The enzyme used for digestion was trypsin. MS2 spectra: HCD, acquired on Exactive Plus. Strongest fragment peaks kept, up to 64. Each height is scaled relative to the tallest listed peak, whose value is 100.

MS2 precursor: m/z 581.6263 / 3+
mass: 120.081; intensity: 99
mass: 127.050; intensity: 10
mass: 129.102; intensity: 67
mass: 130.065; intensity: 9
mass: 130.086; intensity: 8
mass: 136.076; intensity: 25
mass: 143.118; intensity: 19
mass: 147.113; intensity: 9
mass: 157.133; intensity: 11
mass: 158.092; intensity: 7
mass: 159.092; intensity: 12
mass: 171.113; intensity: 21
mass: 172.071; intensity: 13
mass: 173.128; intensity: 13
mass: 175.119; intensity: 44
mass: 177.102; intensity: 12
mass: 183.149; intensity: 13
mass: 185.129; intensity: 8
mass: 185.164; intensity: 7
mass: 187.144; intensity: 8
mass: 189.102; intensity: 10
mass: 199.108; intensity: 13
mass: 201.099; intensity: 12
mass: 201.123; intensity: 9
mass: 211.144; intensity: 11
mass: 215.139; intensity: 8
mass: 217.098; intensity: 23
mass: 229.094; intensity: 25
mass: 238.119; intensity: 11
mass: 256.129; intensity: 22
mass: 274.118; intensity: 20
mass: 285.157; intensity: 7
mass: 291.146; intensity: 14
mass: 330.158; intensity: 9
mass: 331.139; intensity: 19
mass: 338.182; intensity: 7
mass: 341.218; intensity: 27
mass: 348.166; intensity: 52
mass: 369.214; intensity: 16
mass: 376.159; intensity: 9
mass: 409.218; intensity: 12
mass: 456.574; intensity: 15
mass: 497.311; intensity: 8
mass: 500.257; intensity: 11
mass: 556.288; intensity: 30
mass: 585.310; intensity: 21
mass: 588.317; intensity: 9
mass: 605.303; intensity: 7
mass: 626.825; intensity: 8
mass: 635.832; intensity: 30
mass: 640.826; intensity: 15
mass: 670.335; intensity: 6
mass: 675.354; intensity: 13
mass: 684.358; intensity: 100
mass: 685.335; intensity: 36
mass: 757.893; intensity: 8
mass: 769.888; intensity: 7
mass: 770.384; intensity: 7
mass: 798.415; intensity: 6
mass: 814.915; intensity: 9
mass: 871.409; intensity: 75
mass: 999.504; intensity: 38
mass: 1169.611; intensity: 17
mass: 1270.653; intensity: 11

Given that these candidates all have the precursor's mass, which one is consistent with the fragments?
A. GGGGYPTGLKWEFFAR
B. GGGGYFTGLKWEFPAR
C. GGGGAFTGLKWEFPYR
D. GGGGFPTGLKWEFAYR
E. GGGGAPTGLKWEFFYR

D, peptide GGGGFPTGLKWEFAYR. Matches (b and y ions) = 5 for A, 5 for B, 6 for C, 18 for D and 7 for E.

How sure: very strong, 99%
Assigned peaks: 175.119 is y1, 338.182 is y2, 409.218 is y3, 556.288 is y4, 685.335 is y5, 871.409 is y6, 999.504 is y7, 500.257 is y7(2+), 1169.611 is y9, 585.310 is y9(2+), 1270.653 is y10, 635.832 is y10(2+), 684.358 is y11(2+), 757.893 is y12(2+), 814.915 is y14(2+), 172.071 is b3, 229.094 is b4, 376.159 is b5, 158.092 is y1-NH3, 626.825 is y10-H2O(2+), 675.354 is y11-H2O(2+), 201.099 is a4, 348.166 is a5, 143.118 is int. GL-CO, 171.113 is int. GL, 199.108 is int. PT, 238.119 is int. PTG-H2O, 256.129 is int. PTG, 369.214 is int. PTGL, 497.311 is int. PTGLK, 120.081 is immonium F, 136.076 is immonium Y, 159.092 is immonium W